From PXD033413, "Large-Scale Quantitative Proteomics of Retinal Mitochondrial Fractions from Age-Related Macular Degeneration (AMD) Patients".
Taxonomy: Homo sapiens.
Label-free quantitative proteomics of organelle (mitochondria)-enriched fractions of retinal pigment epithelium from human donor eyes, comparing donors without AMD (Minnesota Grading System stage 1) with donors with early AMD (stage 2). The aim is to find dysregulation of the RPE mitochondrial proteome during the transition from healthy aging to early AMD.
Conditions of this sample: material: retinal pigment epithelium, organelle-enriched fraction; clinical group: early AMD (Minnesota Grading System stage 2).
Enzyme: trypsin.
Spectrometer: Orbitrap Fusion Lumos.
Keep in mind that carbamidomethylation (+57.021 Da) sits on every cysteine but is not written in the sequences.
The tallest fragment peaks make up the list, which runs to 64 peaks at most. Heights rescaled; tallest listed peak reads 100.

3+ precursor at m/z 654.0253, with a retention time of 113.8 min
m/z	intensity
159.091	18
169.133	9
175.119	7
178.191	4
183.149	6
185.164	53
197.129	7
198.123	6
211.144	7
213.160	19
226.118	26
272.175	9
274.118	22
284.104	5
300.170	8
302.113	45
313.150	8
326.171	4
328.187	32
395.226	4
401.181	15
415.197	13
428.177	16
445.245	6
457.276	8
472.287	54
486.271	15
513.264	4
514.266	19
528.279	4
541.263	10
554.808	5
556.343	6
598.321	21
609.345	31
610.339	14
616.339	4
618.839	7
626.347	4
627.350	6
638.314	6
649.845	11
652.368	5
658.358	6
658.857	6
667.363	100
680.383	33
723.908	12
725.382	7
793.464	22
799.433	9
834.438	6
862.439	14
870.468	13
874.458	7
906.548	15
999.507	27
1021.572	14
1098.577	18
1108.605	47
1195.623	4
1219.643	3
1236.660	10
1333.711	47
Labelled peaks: 175.119 = y1+ +R; 472.287 = y4+ +PSI; 609.345 = y5+ +H; 680.383 = y6+ +A; 793.464 = y7+ +L; 906.548 = y8+ +L; 1021.572 = y9+ +D; 1108.605 = y10+ +S; 554.808 = y10++; 1236.660 = y11+ +Q; 618.839 = y11++; 1333.711 = y12+ +P; 667.363 = y12++; 723.908 = y13++ +L; 874.458 = y15++ +DW; 213.160 = b2+ +IV; 328.187 = b3+ +D; 514.266 = b4+ +W; 627.350 = b5+ +L; 1219.643 = y11-NH3+; 658.358 = y12-H2O++; 658.857 = y12-NH3++; 185.164 = a2+; 486.271 = a4+; 198.123 = PQ-CO internal; 226.118 = PQ internal; 272.175 = WL-CO internal; 274.118 = DW-CO internal; 300.170 = WL internal; 302.113 = DW internal; 313.150 = PQS internal; 401.181 = VDW internal; 415.197 = DWL internal; 428.177 = PQSD internal; 541.263 = PQSDL internal; 159.091 = imm W
Assignment: IVDWLPQSDLLAHPSIR
Conf.: 99%
Lower-ranked matches: nothing close
Chemical formula: C90H142N24O25
Monoisotopic mass: 1959.0578 Da
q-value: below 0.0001
Residues whose order the peaks leave open: I1-V2, P14-I16
Likely co-fragmented peptide: LPVEAFSAVFTK, 2+, precursor 654.86. Ions: 211.144 = b2+; 395.226 = y3+; 652.368 = y6+; 799.433 = y7+; 870.468 = y8+; 999.507 = y9+; 1098.577 = y10+